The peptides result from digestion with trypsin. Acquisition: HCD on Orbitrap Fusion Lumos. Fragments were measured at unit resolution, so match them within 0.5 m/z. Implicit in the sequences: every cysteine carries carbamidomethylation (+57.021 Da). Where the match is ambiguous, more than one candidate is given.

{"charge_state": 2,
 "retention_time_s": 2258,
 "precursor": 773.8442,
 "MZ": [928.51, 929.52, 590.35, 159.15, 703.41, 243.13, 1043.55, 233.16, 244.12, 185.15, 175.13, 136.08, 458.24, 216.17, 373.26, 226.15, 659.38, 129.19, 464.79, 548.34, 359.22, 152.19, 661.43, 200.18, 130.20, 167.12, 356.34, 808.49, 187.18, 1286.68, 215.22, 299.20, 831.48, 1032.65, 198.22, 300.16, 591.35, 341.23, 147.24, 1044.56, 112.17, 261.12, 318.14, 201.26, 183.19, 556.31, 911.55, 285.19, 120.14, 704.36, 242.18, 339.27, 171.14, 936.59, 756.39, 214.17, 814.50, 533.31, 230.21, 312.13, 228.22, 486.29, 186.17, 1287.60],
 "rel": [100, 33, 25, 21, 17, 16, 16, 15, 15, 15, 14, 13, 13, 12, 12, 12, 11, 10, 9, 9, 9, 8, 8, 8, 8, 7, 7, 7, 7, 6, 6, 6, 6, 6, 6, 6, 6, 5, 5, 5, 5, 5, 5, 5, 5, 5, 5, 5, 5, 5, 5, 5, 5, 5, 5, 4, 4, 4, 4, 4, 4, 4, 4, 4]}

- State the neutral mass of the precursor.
  That works out to 1545.674 Da: (m/z − 1.00728) × 2.

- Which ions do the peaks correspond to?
  928.51 -> y8, 929.52 -> y8+i, 590.35 -> y5, 159.15 -> imm(W), 703.41 -> y6, 243.13 -> b2-H2O, 1043.55 -> y9, 233.16 -> a2, 175.13 -> y1, 373.26 -> y3, 464.79 -> y8(2+), 1286.68 -> y11, 831.48 -> y7, 1044.56 -> y9+i, 261.12 -> b2, 318.14 -> b3, 911.55 -> y8-NH3, 704.36 -> y6+i, 814.50 -> y7-NH3, 533.31 -> y4, 486.29 -> b4-H2O, 1287.60 -> y11+i

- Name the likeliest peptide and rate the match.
  1) EMGWDPQLGCPTR: 0.99

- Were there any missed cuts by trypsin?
  Zero.

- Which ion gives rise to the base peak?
  At m/z 928.51: y8, corresponding to the last 8 residues (PQLGCPTR), charge 1+.

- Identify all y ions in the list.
  y1, y3, y4, y5, y6, y7, y8, y9 and y11.

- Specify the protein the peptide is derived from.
  Uncharacterized oxidoreductase YdhV (ydhV, P76192), residues 665 to 677.